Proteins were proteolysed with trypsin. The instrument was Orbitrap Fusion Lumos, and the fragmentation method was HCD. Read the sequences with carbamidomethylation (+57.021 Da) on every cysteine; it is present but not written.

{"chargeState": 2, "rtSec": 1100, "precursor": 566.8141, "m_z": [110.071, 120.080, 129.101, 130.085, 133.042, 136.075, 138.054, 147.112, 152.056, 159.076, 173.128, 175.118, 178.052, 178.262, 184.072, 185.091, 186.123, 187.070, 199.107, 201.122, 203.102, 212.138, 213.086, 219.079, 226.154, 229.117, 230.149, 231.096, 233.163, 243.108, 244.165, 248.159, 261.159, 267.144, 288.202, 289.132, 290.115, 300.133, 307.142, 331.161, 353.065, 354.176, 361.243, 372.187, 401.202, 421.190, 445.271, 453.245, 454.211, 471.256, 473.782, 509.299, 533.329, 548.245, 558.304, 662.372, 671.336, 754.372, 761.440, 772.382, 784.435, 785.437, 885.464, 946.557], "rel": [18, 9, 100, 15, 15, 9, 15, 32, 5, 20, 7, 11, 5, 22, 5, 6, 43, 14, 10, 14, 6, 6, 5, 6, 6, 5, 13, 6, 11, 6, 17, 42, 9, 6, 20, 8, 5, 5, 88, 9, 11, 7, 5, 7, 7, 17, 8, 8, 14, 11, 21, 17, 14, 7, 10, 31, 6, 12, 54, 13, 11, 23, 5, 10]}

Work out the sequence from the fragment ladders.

Precursor neutral mass is 1131.614 Da (m/z 566.8141, charge state 2+).

The y series is read from the C-terminus and starts from water plus a proton (19.018):
y1 147.112: +128.094 = K
y2 248.159: +101.047 = T
y3 361.243: +113.084 = L/I
y5 533.329: +172.086 = maybe A + T; order not shown
y6 662.372: +129.043 = E
y7 761.440: +99.068 = V
y9 946.557: +185.117 = maybe G + K; order not shown
From the final y ion to the full peptide (MH+): 186.06 = maybe W, or A + D, or E + G; order not shown

Reading from the N-terminal end, the b series starts at a proton (1.007):
b? 187.070: +186.063 = maybe W, or A + D, or E + G; order not shown
b? 372.187: +185.117 = maybe G + K; order not shown
b? 471.256: +99.069 = V
b? 671.336: +200.080 = maybe A + E; order not shown
b? 772.382: +101.046 = T
b? 885.464: +113.082 = L/I
Beyond the last b ion, up to the whole peptide (MH+, less water): 229.15 = maybe K + T; order not shown

The complement of y 533.329 lies 71.04 from b 671.336: A

Reading, N- to C-terminus: {186.063}{185.117}VEATLTK (unresolved stretches are given as masses). L = Leu or Ile.

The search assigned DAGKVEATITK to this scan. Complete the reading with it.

186.063 = DA (calculated 186.064)
185.117 = GK (calculated 185.116)
Peptide mass: 1131.614 Da (calculated).

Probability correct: 99%
Labelled peaks: y1 at 147.112; y2 at 248.159; y3 at 361.243; y5 at 533.329; y6 at 662.372; y7 at 761.440; y8²⁺ at 445.271; y9 at 946.557; y9²⁺ at 473.782; y10²⁺ at 509.299; b2 at 187.070; b4 at 372.187; b5 at 471.256; b7 at 671.336; b8 at 772.382; b9 at 885.464; y1-H2O at 129.101; y1-NH3 at 130.085; y2-H2O at 230.149; b4-H2O at 354.176; b5-H2O at 453.245; b8-H2O at 754.372; a2 at 159.076; precursor-NH3²⁺ at 558.304; int VEAT at 401.202